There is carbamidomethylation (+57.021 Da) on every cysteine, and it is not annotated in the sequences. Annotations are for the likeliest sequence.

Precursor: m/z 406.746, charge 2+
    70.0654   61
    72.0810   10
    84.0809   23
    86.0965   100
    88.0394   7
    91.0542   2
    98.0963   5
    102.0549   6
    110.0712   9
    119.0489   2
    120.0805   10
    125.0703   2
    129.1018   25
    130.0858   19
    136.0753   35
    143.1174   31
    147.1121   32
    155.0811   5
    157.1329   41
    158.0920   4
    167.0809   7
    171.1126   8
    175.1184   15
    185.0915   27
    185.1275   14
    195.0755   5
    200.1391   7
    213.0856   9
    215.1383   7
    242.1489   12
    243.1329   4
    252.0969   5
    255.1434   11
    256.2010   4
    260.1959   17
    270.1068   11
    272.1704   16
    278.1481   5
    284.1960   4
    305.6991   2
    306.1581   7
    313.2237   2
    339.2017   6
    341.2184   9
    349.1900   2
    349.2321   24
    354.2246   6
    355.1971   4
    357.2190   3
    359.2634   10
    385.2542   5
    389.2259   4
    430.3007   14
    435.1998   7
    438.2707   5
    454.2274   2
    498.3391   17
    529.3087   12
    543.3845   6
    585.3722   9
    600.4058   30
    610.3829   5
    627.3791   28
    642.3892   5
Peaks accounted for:
mz,ion
86.10,immonium L/I
70.07,immonium P
157.13,int(LA-CO)
147.11,y1
143.12,int(GL-CO)
600.41,y6
185.09,a2
129.10,y1-H2O
349.23,y7++
84.08,immonium K-NH3
130.09,y1-NH3
260.20,y2
185.13,int(LA)
430.30,y4
242.15,int(GLA)
270.11,b3
359.26,y3
72.08,immonium V
341.22,int(GLAV)
213.09,b2
171.11,int(GL)
88.04,a1
339.20,int(PGLA)
543.38,y5
252.10,b3-H2O
438.27,int(PGLAV)
155.08,int(PG)
195.08,b2-H2O
284.20,int(LAV)
454.23,b5
Sequences that fit:
- DPGLAVLK [0.99]
PTMs: none | Molecular formula: C37H65N9O11 | Monoisotopic mass: 811.4804 Da | Backbone bonds with an ion: 7 of 7 | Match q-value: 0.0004 | Measured neutral mass: 811.477 Da | Order taken from the database: none

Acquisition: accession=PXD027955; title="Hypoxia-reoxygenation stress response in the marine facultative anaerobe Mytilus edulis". Source species: Mytilus edulis. Sample conditions: material: digestive gland mitochondria; extract: phosphoprotein enrichment; treatment: normoxic control. The protein sample was treated with trypsin for digestion. Acquisition was done on Q Exactive.